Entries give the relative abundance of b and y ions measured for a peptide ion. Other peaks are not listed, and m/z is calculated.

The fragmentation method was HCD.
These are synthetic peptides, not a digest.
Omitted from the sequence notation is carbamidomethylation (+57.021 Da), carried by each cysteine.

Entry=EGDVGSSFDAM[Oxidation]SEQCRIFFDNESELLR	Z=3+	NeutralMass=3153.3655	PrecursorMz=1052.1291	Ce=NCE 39
#m/z	Relative %	Ion
175.119	82	y1
187.071	9	b2
288.203	8	y2
302.098	50	b3
401.287	25	y3
617.362	36	y5
746.404	7	y6
860.447	100	y7
913.946	15	y14^2+
975.474	16	y8
978.468	16	y15^2+
1021.984	20	y16^2+
1122.543	22	y9
1269.611	26	y10
1382.695	16	y11
//

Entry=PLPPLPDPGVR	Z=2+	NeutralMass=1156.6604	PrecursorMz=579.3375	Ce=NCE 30
#m/z	Relative %	Ion
175.119	1	y1
211.144	18	b2
308.197	4	b3
320.674	1	y6^2+
377.216	1	y7^2+
425.743	5	y8^2+
428.262	35	y4
474.269	100	y9^2+
640.341	8	y6
730.413	1	b7
753.425	1	y7
850.478	10	y8
947.531	11	y9
//

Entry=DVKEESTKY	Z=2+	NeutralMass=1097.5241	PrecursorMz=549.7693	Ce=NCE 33
#m/z	Relative %	Ion
182.081	43	y1
215.103	17	b2
310.176	46	y2
343.198	6	b3
411.224	10	y3
442.722	100	y7^2+
459.232	4	b8^2+
472.240	24	b4
492.256	57	y8^2+
498.256	21	y4
601.283	22	b5
627.298	31	y5
688.315	9	b6
756.341	82	y6
789.362	22	b7
884.436	82	y7
917.457	9	b8
//

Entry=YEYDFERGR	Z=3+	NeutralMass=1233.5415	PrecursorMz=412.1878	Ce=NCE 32
#m/z	Relative %	Ion
175.119	14	y1
194.624	14	y3^2+
232.140	10	y2
259.146	3	y4^2+
293.113	7	b2
332.680	97	y5^2+
388.242	3	y3
390.193	26	y6^2+
471.725	100	y7^2+
517.284	2	y4
536.246	72	y8^2+
664.353	3	y5
779.379	2	y6
//

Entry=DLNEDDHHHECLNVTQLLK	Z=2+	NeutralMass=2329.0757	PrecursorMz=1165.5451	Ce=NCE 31
#m/z	Relative %	Ion
147.113	9	y1
373.281	21	y3
501.340	16	y4
602.387	46	y5
702.258	16	b6
746.390	14	y12^2+
814.920	74	y13^2+
815.321	55	b13^2+
839.317	25	b7
864.855	57	b14^2+
872.433	20	y14^2+
915.379	46	b15^2+
976.375	23	b8
979.408	95	b16^2+
1035.950	100	b17^2+
1092.492	65	b18^2+
1108.032	26	y18^2+
1113.434	15	b9
1217.656	44	y10
1354.715	24	y11
//